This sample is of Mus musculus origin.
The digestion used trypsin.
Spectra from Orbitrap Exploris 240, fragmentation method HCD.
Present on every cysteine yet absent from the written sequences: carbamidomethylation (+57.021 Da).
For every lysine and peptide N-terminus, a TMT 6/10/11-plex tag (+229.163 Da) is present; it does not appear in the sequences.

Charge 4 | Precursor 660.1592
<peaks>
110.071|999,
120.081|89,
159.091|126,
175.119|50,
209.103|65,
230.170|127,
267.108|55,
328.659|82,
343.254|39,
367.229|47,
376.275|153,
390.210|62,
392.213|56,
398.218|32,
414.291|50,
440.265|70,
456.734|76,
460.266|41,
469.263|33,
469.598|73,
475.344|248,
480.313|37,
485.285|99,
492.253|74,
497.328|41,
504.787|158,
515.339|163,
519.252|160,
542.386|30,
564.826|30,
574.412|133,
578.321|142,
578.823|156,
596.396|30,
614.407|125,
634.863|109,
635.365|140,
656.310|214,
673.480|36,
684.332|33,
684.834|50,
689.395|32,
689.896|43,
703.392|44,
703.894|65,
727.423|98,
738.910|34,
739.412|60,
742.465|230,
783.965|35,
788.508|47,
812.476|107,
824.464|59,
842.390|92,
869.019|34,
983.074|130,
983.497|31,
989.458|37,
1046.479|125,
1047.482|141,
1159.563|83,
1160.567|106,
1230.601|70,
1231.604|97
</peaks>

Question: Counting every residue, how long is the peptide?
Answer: The peptide is 18 residues long.

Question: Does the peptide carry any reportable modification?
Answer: No, none to report.

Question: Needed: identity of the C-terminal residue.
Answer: Lysine [K].

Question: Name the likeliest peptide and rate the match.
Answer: HISTDEALKLGILDVVVK
ID confidence: 99%

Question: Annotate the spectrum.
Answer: 110.071 (H immonium), 230.170 (intact tag), 367.229 (b1), 376.275 (y1), 392.213 (b5++), 456.734 (b6++), 475.344 (y2), 480.313 (b2), 485.285 (b9+++), 492.253 (b7++), 542.386 (internal-ALK), 574.412 (y3), 673.480 (y4), 727.423 (b9++), 783.965 (b10++), 788.508 (y5), 812.476 (b11++), 869.019 (b12++), 983.074 (b14++), 983.497 (b7)
Further peaks fit a co-eluting peptide: IATVQHEFLHALGFWHEQSR, 4+, precursor 659.60. Ions: 175.119 (y1), 390.210 (y3), 414.291 (b2), 515.339 (b3), 519.252 (y4), 614.407 (b4), 656.310 (y5), 742.465 (b5), 842.390 (y6), 989.458 (y7), 1046.479 (y8), 1159.563 (y9), 1230.601 (y10)